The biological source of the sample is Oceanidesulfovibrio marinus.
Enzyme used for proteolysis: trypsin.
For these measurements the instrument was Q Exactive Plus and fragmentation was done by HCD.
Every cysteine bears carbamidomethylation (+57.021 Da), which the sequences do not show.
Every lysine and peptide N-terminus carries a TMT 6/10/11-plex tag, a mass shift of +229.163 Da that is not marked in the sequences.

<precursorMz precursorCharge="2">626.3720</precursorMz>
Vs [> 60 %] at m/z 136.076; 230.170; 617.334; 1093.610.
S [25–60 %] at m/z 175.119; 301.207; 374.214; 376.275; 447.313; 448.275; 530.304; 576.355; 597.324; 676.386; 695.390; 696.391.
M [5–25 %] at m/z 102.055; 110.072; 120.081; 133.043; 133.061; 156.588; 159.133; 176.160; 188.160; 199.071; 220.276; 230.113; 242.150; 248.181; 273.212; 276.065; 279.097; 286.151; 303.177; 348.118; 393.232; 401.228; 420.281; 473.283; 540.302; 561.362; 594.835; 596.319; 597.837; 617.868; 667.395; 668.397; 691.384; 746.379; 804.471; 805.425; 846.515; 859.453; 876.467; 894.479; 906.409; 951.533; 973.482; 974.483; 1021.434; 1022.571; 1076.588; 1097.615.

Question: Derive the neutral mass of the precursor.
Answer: 1250.729 Da; that is (m/z − 1.00728) times 2.

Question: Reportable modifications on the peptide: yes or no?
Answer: The answer is no.

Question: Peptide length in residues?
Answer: It contains 7 residues.

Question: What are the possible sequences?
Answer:
- AFLDEAK - 0.99

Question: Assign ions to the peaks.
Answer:
- intact tag, 230.170
- y3, 576.355
- b1, 301.207
- b4, 676.386
- y1, 376.275
- b2, 448.275
- y2, 447.313
- y4, 691.384
- y6, 951.533
- a1, 273.212
- Imm-F, 120.081
- b3, 561.362
- b5, 805.425
- y5, 804.471
- Imm-E, 102.055
- b6, 876.467
- a2, 420.281
Apparently also in the isolation window: YFGVYDCESGVAQR, charge 3, m/z 627.30; its peaks: y1 175.119, y2 303.177, y3 374.214, y4 473.283, y5 530.304, b2 540.302, b3 597.324, y6 617.334, b4 696.391, y7 746.379, b5 859.453, y8 906.409, b6 974.483, y9 1021.434